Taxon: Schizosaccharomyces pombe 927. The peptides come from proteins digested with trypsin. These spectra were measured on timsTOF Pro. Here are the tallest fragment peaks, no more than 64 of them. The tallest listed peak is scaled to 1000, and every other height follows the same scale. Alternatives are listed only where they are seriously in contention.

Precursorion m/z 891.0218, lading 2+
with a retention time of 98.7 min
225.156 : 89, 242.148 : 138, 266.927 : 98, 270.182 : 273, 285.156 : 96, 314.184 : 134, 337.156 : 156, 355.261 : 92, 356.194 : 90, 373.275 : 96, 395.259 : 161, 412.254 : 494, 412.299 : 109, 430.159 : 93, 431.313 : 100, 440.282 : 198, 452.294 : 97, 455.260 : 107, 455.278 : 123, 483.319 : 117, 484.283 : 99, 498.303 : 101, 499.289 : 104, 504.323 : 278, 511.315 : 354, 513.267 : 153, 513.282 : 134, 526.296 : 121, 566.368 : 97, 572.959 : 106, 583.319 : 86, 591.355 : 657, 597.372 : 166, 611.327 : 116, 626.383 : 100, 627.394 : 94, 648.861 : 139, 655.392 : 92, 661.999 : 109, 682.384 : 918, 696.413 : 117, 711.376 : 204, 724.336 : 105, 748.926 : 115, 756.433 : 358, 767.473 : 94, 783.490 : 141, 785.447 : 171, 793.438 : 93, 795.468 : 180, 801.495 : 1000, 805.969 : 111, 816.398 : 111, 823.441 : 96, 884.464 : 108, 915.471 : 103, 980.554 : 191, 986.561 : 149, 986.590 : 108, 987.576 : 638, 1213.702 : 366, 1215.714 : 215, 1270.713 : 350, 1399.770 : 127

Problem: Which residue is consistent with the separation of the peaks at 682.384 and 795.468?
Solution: The step is 113.084; leucine or isoleucine (L/I) has residue mass 113.084 and matches it.

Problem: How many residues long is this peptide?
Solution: Its length is 19 residues.

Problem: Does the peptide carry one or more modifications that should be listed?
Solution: No, there is none to report.

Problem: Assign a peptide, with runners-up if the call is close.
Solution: VAVLGAGGGIGQPLSMLLK, very high

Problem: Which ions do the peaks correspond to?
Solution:
- 242.148: int. LGA
- 270.182: b3+
- 285.156: int. GGGI
- 356.194: int. GIGQ
- 373.275: y3+
- 440.282: b5+
- 504.323: y4+
- 511.315: b6+
- 591.355: y5+
- 682.384: b9+
- 756.433: y16++
- 767.473: a10+
- 783.490: y7-H2O+
- 795.468: b10+
- 801.495: y7+
- 805.969: y17++
- 980.554: b12+
- 986.561: y9+
- 1213.702: y12+
- 1270.713: y13+

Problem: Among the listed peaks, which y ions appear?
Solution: y3, y4, y5, y7, y9, y12, y13, y16 and y17.